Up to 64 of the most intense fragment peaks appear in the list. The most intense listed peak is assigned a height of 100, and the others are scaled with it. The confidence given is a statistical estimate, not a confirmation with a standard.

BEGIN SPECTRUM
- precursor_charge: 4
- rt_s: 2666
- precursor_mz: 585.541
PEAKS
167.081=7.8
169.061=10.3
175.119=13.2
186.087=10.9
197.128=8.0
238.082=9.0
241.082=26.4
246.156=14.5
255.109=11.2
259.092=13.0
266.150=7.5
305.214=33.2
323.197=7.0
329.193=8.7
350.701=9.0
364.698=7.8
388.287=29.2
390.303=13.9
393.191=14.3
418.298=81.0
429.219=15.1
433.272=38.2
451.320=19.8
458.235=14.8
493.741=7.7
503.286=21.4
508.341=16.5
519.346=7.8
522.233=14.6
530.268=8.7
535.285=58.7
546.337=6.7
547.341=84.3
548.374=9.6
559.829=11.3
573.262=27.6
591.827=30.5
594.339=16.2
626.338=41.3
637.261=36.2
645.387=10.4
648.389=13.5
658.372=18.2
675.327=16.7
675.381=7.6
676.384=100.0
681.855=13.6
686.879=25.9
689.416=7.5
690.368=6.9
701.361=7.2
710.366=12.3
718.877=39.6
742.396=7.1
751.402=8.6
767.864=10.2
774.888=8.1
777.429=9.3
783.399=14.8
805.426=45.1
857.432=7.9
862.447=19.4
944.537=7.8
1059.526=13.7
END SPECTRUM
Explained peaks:
| m/z | ion |
|---|---|
| 175.119 | y(1) |
| 246.156 | y(2) |
| 393.191 | y(3) |
| 522.233 | y(4) |
| 637.261 | y(5) |
| 535.285 | y(6)^2+ |
| 591.827 | y(7)^2+ |
| 675.327 | y(8)^2+ |
| 767.864 | y(10)^2+ |
| 418.298 | b(1) |
| 547.341 | b(2) |
| 676.384 | b(3) |
| 805.426 | b(4) |
| 862.447 | b(5) |
| 329.193 | y(3)-CH4SO |
| 458.235 | y(4)-CH4SO |
| 573.262 | y(5)-CH4SO |
| 503.286 | y(6)-CH4SO^2+ |
| 559.829 | y(7)-CH4SO^2+ |
| 626.338 | y(8)-H3PO4^2+ |
| 690.368 | y(9)-H3PO4^2+ |
| 718.877 | y(10)-H3PO4^2+ |
| 783.399 | y(11)-H3PO4^2+ |
| 658.372 | b(3)-H2O |
| 1059.526 | b(7)-H3PO4 |
| 390.303 | a(1) |
| 519.346 | a(2) |
| 648.389 | a(3) |
| 777.429 | a(4) |
| 186.087 | internal-GQ |
| 241.082 | internal-EE-H2O |
| 259.092 | internal-EE |
| 305.214 | cleaved tag |
Sequence: (tmtpro)-LEEEGQS(ph)LK(tmtpro)DEM(ox)AR
Confidence: 99%
Elemental formula: C82[13C]14H162N21[15N]4O37PS
Monoisotopic mass: 2338.1373 Da
Explained intensity: 71%
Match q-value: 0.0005
Protein: Glial fibrillary acidic protein (GFAP, P14136)
Species: Homo sapiens
Precursor neutral mass: 2338.135 Da

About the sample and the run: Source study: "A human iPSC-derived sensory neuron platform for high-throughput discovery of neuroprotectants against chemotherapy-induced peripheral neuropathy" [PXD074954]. The analysed material came from Homo sapiens. Sample conditions: run type: fraction series; extract: Fe-NTA phosphopeptide enrichment; fraction: 19. Digestion of the proteins employed trypsin. The mass spectrometer used was Orbitrap Ascend, with HCD as the fragmentation method.